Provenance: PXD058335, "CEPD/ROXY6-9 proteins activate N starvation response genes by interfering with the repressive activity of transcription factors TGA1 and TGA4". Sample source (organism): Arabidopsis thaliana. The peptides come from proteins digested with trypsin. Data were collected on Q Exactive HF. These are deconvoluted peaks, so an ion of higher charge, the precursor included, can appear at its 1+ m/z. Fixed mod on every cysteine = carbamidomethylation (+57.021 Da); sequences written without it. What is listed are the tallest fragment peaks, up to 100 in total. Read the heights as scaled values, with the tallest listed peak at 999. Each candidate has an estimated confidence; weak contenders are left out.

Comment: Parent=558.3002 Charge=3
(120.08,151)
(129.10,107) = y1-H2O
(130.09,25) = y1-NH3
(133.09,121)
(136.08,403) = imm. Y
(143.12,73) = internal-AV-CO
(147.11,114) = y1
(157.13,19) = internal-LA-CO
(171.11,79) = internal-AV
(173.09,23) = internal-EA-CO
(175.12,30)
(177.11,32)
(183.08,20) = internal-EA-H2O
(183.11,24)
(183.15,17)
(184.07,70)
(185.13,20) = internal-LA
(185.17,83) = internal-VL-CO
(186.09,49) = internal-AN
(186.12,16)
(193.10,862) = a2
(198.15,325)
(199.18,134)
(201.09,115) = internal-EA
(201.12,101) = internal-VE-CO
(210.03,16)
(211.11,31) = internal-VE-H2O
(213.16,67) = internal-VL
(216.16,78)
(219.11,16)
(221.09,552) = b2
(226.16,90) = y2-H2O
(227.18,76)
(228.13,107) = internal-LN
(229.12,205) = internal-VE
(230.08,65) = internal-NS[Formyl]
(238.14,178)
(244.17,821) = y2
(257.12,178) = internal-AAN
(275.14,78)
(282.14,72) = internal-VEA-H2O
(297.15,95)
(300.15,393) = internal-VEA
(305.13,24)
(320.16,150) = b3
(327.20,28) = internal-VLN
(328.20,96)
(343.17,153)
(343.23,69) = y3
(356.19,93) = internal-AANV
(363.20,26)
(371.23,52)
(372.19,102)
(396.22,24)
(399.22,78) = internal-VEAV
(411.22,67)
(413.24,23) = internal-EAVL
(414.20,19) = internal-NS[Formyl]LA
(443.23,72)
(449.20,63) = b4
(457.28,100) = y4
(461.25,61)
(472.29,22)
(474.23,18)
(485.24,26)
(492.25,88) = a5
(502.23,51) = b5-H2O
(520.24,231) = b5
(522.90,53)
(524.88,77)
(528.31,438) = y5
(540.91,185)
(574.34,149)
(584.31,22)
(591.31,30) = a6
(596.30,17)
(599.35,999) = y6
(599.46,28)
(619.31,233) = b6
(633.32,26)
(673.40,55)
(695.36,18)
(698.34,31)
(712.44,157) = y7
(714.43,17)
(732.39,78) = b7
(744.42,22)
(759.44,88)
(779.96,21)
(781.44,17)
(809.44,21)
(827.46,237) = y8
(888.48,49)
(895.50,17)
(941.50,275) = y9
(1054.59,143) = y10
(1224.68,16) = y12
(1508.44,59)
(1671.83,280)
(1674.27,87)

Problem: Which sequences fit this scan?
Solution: GYVEAVLNS[Formyl]LAANVPK [90%]